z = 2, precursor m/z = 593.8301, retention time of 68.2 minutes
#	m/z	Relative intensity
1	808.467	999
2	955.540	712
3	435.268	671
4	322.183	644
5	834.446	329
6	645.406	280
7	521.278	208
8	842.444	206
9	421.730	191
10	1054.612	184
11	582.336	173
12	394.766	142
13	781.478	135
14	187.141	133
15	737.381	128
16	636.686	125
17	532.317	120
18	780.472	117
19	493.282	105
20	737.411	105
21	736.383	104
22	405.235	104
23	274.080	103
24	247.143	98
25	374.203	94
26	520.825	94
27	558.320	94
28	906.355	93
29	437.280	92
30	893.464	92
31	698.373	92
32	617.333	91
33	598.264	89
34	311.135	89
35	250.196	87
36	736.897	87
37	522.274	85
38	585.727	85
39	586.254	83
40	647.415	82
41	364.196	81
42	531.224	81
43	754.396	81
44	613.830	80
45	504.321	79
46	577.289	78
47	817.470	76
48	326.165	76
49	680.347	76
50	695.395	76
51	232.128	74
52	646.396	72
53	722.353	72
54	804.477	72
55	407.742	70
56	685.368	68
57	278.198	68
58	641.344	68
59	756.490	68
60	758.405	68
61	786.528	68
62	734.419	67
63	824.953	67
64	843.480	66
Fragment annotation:
- 232.13: y2
- 322.18: b3
- 374.20: internal-PLY
- 435.27: b4
- 532.32: b5
- 645.41: b6
- 780.47: a7
- 808.47: b7
- 955.54: b8
- 1054.61: b9
Interpretation: IAHIPLYFVN, very strong
Elemental formula: C59H87N13O13
Calculated monoisotopic mass: 1185.6546 Da
Precursor mass error: -7.6 ppm
Bonds covered: 7 of 9
Protein: Aladin (AAAS, Q9NRG9)
Measured neutral mass: 1185.646 Da
Order taken from the database: I1-H3

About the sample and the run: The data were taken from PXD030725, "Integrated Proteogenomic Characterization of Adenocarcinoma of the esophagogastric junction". The sample analysed here came from Homo sapiens. Experimental condition: material: esophagogastric junction tissue. Digested with trypsin. Instrument used: autoflex.